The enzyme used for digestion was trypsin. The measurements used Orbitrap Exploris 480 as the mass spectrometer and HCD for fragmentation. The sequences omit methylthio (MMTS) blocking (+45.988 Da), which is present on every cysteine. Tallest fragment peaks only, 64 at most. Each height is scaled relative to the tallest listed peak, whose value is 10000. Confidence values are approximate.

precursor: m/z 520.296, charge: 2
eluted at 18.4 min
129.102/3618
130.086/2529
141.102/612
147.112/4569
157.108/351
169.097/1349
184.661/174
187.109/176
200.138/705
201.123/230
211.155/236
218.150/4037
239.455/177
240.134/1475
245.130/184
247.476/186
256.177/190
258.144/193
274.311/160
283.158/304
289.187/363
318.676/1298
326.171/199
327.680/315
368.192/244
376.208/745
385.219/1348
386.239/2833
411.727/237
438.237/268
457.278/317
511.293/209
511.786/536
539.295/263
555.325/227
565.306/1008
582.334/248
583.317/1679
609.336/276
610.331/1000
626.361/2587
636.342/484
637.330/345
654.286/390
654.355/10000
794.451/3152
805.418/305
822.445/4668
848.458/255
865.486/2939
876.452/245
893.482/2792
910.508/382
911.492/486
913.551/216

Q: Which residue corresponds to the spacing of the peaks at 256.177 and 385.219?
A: Here the gap is 129.042, a match for glutamate (E) with its residue mass of 129.043.

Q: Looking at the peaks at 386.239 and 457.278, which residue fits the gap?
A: They sit 71.039 apart, and that matches alanine (A) (residue mass 71.037).

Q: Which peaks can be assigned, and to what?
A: {"654.355": "b6", "822.445": "b8", "147.112": "y1", "218.150": "y2", "129.102": "y1-H2O", "794.451": "a8", "865.486": "a9", "386.239": "y4", "893.482": "b9", "626.361": "a6", "130.086": "y1-NH3", "583.317": "b5", "240.134": "internal-APA", "169.097": "internal-AP", "385.219": "b3", "318.676": "b6-H2O++", "565.306": "b5-H2O", "376.208": "b7++", "200.138": "y2-H2O", "141.102": "internal-AP-CO", "511.786": "precursor-NH3++", "636.342": "b6-H2O", "289.187": "y3", "637.330": "b6-NH3", "457.278": "y5", "327.680": "b6++", "805.418": "b8-NH3", "283.158": "b5-H2O++", "438.237": "b9-H2O++", "876.452": "b9-NH3", "368.192": "b3-NH3", "411.727": "b8++", "201.123": "y2-NH3", "555.325": "a5", "511.293": "precursor-H2O++", "326.171": "internal-VEP", "256.177": "b2"}

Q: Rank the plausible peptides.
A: RVEPTAPAAK (confidence 99%)

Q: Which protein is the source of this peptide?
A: Protease Do-like PDZ domain-containing protein (AXG93_2839s1370, A0A176VFF4), residues 414 to 423; the same sequence is also encoded elsewhere (other genes: 1).

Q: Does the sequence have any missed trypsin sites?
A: 1 left uncut: after R1.